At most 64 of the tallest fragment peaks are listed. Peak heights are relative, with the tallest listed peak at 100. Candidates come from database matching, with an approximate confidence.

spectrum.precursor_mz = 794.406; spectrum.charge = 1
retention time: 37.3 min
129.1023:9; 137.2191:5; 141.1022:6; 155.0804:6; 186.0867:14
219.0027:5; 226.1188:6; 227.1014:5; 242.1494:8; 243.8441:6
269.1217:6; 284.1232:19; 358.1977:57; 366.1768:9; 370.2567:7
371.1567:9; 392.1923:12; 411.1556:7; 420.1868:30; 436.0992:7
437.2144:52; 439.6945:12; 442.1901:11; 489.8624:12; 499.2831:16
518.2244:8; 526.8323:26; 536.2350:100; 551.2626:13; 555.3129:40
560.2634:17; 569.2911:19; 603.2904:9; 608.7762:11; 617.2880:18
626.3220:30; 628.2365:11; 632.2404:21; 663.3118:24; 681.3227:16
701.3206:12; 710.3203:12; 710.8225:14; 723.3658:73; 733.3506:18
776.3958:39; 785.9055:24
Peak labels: 141.1022: a2; 226.1188: b3; 358.1977: y3; 366.1768: int(PGPN); 420.1868: b5-NH3; 437.2144: b5; 569.2911: y5; 626.3220: y6; 663.3118: b7; 723.3658: y7; 776.3958: prec-H2O
Ranking:
1. APGPNPEL (confidence 0.99)
Modifications: none; Elemental formula: C35H55N9O12; Share of listed intensity explained: 39%; Backbone bonds with an ion: 5 of 7; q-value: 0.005; Species: Homo sapiens; Neutral mass: 793.399 Da; Order not shown by the fragments: P4-N5, P6-E7

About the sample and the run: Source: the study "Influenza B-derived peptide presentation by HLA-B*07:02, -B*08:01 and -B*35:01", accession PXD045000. The sample material stems from Homo sapiens. The sample: strain: C1R.B*07:02; material: B-lymphoblastoid cells; genotype: transfected with HLA-B*07:02; treatment: uninfected; extract: HLA class I peptides immunopurified with W6/32 antibody; fraction: pool 9. There was no protease digestion in this experiment. Instrument | Q Exactive.